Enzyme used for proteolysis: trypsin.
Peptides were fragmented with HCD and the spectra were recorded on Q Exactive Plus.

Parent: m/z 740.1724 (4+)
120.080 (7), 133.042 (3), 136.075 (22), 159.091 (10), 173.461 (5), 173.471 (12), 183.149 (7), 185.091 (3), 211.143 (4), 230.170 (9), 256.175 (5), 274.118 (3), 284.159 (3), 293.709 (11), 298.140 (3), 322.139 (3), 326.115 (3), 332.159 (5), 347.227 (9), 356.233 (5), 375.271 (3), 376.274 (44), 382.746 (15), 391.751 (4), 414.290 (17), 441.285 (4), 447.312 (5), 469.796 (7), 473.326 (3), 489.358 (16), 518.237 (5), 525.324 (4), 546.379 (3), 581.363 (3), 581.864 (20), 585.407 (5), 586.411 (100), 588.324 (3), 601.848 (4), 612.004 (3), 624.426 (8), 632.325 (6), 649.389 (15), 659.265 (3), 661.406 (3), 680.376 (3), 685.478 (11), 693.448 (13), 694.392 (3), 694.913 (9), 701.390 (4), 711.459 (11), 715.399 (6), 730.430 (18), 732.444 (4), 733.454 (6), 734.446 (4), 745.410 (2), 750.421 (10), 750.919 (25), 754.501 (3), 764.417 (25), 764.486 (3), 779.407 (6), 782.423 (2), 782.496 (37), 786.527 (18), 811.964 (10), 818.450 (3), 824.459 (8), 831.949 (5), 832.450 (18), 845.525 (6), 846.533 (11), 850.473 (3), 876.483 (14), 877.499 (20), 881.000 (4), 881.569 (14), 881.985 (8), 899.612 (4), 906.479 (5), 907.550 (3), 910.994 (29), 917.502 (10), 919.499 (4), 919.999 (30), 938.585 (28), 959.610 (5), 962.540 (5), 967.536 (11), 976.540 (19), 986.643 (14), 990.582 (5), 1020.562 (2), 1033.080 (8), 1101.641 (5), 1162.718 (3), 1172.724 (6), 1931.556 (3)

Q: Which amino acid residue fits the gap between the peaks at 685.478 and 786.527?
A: Observed difference: 101.049. Matching residue: threonine (T). Residue mass: 101.048.

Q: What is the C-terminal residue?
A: K (lysine).

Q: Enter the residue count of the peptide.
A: It contains 24 residues.

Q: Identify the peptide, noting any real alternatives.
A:
- (+229.16)-AIPLSAVGYTGDSNPLWSITVPLK(+229.16) [firm]

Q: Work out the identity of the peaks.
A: 586.411 = y3 | 376.274 = y1 | 782.496 = b6 | 938.585 = b8 | 136.075 = imm Y | 786.527 = y5 | 414.290 = b2 | 489.358 = y2 | 881.569 = b7 | 986.643 = y7 | 693.448 = b5-H2O | 711.459 = b5 | 293.709 = y3^2+ | 685.478 = y4 | 159.091 = imm W | 230.170 = whole tag | 624.426 = b4 | 183.149 = IP-CO internal | 1172.724 = y8 | 1101.641 = b9 | 899.612 = y6 | 211.143 = IP internal | 764.486 = b6-H2O | 274.118 = WS internal | 754.501 = a6 | 322.139 = GYT internal